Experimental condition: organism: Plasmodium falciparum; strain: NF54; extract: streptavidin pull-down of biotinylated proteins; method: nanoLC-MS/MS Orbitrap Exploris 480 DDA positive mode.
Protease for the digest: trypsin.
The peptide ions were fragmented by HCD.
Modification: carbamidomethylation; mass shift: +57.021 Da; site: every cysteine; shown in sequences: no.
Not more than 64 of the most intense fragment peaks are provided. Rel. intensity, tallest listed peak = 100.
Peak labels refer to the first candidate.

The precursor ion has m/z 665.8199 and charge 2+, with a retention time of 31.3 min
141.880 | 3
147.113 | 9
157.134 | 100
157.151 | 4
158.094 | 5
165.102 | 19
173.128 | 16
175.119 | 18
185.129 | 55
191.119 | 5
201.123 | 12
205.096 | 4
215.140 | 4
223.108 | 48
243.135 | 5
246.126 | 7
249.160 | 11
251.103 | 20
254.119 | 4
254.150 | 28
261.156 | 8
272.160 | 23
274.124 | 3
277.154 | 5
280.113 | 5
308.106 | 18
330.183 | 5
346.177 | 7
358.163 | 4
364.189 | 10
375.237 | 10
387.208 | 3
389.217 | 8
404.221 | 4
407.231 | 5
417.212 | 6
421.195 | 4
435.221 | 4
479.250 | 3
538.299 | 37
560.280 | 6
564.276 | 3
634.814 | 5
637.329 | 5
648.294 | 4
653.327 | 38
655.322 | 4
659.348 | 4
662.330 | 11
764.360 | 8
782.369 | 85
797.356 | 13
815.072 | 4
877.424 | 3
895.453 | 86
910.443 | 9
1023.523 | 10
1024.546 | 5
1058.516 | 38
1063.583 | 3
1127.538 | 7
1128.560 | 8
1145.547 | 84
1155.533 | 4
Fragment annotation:
  147.113 y1
  261.156 y2
  280.113 a2
  308.106 b2
  421.195 b3
  637.329 y5
  797.356 y6
  910.443 y7
  1023.523 y8
Top candidate: FCLLCNYVNK - 90%
Mods: only the fixed ones; Error: +3.2 ppm; Intensity explained: 8%
Probably mixed in: ALSYLEDYSLR, charge 2, m/z 665.34; its peaks: y1 175.119, b2 185.129, b3 272.160, y3 375.237, b4 435.221, y4 538.299, y5 653.327, y6 782.369, y7 895.453, y8 1058.516, y9 1145.547